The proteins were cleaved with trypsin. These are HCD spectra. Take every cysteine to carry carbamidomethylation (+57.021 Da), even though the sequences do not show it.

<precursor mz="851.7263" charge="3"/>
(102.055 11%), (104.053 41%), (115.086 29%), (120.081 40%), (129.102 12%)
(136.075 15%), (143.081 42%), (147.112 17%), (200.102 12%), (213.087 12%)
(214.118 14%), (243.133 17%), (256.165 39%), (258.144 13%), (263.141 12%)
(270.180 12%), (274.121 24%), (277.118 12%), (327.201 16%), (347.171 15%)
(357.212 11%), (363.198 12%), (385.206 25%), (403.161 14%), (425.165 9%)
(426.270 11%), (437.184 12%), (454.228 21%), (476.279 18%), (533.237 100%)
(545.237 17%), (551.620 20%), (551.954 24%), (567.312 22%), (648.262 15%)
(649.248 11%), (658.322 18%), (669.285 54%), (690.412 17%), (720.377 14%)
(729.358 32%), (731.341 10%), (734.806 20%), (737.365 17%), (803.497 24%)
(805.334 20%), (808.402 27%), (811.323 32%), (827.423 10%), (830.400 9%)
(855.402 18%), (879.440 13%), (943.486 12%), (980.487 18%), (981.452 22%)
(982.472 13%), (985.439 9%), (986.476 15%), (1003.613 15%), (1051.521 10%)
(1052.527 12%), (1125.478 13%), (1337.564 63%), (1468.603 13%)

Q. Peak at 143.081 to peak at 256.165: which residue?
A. A gap of 113.084 fits leucine or isoleucine (L/I), residue mass 113.084.

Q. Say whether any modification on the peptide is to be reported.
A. Yes. Reportable: carbamylation on the N-terminus.

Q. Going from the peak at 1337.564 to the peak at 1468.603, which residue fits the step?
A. Observed difference: 131.039. Matching residue: methionine (M). Residue mass: 131.040.

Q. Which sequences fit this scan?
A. (carb)-VLECLASGIVMPDGSGIYDPCEK
Reliability: 99%

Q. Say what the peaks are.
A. y4 (533.237); y12 (1337.564); y12²⁺ (669.285); b1 (143.081); M immonium (104.053); b2 (256.165); b6 (729.358); y6 (811.323); a1 (115.086); b3 (385.206); internal-CL (274.121); y13²⁺ (734.806); b8-H2O (855.402); b5 (658.322); internal-LE (243.133); b4 (545.237); y1 (147.112); y5 (648.262); Y immonium (136.075); internal-LEC (403.161); y13 (1468.603); y10 (1125.478); y2-H2O (258.144); y1-H2O (129.102); internal-PD (213.087); internal-GIV (270.180); E immonium (102.055); a3 (357.212)

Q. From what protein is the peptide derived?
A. Interleukin enhancer-binding factor 3 (ILF3, Q12906), residues 275 to 297.

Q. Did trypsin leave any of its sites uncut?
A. None present.

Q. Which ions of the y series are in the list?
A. y1, y4, y5, y6, y10, y12 and y13.

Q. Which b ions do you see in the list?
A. b1, b2, b3, b4, b5 and b6.